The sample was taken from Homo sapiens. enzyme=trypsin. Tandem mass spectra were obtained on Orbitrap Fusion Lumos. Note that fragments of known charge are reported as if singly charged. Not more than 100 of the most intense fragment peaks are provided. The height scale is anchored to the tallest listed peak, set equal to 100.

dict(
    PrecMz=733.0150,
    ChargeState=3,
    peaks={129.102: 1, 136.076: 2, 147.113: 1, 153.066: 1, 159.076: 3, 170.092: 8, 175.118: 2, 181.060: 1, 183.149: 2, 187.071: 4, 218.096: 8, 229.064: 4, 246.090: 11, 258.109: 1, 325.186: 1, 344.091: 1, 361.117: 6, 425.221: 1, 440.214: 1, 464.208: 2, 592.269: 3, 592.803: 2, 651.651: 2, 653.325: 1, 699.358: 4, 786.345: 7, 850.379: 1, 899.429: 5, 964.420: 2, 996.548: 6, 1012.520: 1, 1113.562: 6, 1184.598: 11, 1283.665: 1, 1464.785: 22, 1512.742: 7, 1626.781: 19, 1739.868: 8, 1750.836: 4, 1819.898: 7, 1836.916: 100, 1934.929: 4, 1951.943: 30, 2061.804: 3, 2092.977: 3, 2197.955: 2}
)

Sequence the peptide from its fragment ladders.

A precursor at m/z 733.0150 with charge 3+ means a neutral mass of 2196.023 Da.

In the y series, reading runs from the C-terminus and begins at water plus a proton (19.018):
y1 175.118: +156.100 = R
y? 464.208: +289.090 = possibly C(+57.02) + E (order not shown)
y? 592.269: +128.061 = Q
y? 786.345: +194.076 = H(+57.02)
y? 899.429: +113.084 = L/I
y? 1012.520: +113.091 = L/I
y? 1113.562: +101.042 = T
y? 1184.598: +71.036 = A
y? 1283.665: +99.067 = V
y? 1512.742: +229.077 = possibly D + N (order not shown)
y? 1626.781: +114.039 = N
y? 1739.868: +113.087 = L/I
y? 1836.916: +97.048 = P
y? 1951.943: +115.027 = D
Remainder from the last y ion to MH+: 245.09 = possibly M + N (order not shown)

Stepping through the b ions from the N-terminus, beginning from a proton (1.007):
b2 246.090: +245.083 = possibly M + N (order not shown)
b3 361.117: +115.027 = D

These steps get as far as [245.083 Da]DPLN[229.077 Da]VATLLH(+57.02)Q[289.090 Da]R, leaving the gaps open. L stands for leucine or isoleucine, which have the same mass.

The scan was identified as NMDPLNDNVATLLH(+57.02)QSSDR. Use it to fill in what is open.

245.083 = NM (calculated 245.083)
229.077 = DN (calculated 229.070)
289.090 = SSD (calculated 289.091)
Whole peptide: calculated 2196.023 Da, measured 2196.023.

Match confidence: good, 90%
Annotation:
y1	175.118
a2	218.096
b2-NH3	229.064
b2	246.090
PLN internal	325.186
b3-NH3	344.091
b3	361.117
DPLN internal	440.214
y4	464.208
y5	592.269
y10 2+	592.803
PLNDNV internal	653.325
y12 2+	699.358
y6	786.345
y7	899.429
y8	1012.520
y9	1113.562
y10	1184.598
y11	1283.665
y13	1512.742
y14	1626.781
y15	1739.868
y16-NH3	1819.898
y16	1836.916
y17-NH3	1934.929
y17	1951.943